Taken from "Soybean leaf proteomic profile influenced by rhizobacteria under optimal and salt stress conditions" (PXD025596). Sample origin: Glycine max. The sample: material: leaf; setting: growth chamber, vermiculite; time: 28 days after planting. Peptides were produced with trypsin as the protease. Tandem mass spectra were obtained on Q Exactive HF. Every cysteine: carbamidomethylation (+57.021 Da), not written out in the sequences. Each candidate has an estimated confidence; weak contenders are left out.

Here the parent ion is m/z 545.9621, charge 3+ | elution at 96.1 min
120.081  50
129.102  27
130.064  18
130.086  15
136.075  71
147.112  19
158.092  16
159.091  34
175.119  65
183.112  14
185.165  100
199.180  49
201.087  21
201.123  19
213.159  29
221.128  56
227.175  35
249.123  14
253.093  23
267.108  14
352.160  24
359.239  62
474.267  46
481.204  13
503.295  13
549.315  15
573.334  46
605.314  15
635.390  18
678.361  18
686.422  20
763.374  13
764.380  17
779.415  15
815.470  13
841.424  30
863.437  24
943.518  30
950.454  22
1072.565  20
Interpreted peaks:
- y1-NH3, 158.092
- y1, 175.119
- a2, 185.165
- b2, 213.159
- internal DH, 253.093
- internal HE, 267.108
- internal VDH, 352.160
- y3, 359.239
- y4, 474.267
- internal VDHE, 481.204
- y5, 573.334
- y10++, 605.314
- y6, 686.422
- y7, 815.470
- y8, 943.518
- b8, 950.454
- y9, 1072.565
Assignment: LVVDHEQEIVDALR (99%)
Mods: none; Elemental formula: C71H118N20O24; Monoisotopic mass: 1634.8628 Da; Explained intensity: 48%; Bonds covered: 10 of 13; Species: Glycine max; Precursor neutral mass: 1634.864 Da; Order taken from the database: L1-V2, V3-D4, A12-L13